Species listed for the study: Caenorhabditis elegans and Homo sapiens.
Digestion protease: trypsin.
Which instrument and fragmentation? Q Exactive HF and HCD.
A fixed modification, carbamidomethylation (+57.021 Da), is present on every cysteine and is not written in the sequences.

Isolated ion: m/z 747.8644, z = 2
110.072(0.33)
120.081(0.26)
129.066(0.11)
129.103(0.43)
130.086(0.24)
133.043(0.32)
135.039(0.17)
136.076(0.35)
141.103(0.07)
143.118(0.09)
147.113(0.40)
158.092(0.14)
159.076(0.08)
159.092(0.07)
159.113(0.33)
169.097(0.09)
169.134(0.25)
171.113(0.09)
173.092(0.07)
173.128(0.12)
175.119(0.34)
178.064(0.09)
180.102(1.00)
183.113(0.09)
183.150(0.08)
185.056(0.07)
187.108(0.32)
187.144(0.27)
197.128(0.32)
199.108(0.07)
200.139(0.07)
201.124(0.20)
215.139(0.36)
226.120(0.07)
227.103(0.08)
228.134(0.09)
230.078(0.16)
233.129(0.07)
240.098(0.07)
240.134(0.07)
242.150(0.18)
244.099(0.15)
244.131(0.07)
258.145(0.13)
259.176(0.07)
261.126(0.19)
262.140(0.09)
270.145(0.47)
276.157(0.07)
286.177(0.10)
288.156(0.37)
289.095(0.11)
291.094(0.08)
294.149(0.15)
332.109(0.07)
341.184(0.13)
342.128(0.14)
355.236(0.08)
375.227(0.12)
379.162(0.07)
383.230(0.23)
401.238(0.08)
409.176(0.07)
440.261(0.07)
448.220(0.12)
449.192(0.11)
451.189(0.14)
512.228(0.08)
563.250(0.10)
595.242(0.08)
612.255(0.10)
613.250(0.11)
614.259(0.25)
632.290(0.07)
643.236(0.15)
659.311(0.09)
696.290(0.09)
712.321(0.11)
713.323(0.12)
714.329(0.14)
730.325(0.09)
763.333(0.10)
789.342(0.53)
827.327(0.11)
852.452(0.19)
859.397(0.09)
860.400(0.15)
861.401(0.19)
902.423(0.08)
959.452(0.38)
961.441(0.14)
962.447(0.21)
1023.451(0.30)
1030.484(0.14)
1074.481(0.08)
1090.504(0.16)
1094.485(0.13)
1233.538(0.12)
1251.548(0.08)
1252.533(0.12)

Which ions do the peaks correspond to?
* 147.11 = y1
* 294.15 = y2
* 409.18 = y3
* 595.24 = y5
* 696.29 = y6
* 827.33 = y7
* 1023.45 = y9
* 512.23 = y9 2+
* 1094.49 = y10
* 187.11 = b2
* 288.16 = b3
* 401.24 = b4
* 129.10 = y1-H2O
* 130.09 = y1-NH3
* 632.29 = y6-CH4SO
* 763.33 = y7-CH4SO
* 959.45 = y9-CH4SO
* 1030.48 = y10-CH4SO
* 169.10 = b2-H2O
* 270.15 = b3-H2O
* 383.23 = b4-H2O
* 159.11 = a2
* 286.18 = internal TIA

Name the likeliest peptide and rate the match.
SVTIAPVMTADDM[Oxidation]K, very strong

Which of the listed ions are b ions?
b2, b3 and b4.

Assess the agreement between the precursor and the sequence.
Theoretical m/z 747.8626; mass error +2.5 ppm.

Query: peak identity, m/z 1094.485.
m/z 1094.485 represents y10, namely the last 10 residues (APVMTADDMK), charge 1+.

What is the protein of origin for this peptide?
Mortality factor related protein 1 (mrg-1, A7DTF0, Caenorhabditis elegans), residues 114 to 127.